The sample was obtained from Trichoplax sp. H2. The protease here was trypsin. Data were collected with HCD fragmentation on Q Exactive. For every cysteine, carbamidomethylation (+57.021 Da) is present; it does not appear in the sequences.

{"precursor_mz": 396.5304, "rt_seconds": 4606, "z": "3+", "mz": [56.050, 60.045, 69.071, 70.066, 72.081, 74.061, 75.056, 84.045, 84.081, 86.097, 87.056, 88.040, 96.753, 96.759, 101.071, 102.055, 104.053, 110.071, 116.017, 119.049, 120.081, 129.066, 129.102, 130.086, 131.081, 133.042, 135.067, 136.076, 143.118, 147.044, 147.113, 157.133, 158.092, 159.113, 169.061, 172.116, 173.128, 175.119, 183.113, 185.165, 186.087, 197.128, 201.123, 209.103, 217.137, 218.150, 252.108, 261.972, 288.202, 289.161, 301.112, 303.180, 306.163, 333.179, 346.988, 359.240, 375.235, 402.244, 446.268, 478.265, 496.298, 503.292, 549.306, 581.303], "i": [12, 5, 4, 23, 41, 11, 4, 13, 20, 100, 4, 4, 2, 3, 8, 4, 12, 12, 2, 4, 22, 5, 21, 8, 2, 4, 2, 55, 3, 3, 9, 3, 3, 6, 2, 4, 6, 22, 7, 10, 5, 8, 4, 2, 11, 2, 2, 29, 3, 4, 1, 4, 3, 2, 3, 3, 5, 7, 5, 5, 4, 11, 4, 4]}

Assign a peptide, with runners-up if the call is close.
YDGQLDHALR, 95%

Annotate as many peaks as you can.
84.05 Q-17 immonium; 86.10 L/I immonium; 88.04 D immonium; 101.07 Q immonium; 110.07 H immonium; 136.08 Y immonium; 158.09 y1-17; 175.12 y1; 288.20 y2; 301.11 internal-DGQ; 306.16 y5^2+; 359.24 y3; 496.30 y4

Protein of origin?
Uncharacterized protein (TRIADDRAFT_54423, B3RRZ8, Trichoplax adhaerens), residues 244 to 253.

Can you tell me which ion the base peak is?
Peak m/z 86.097 -> L/I immonium: the immonium ion of leucine or isoleucine.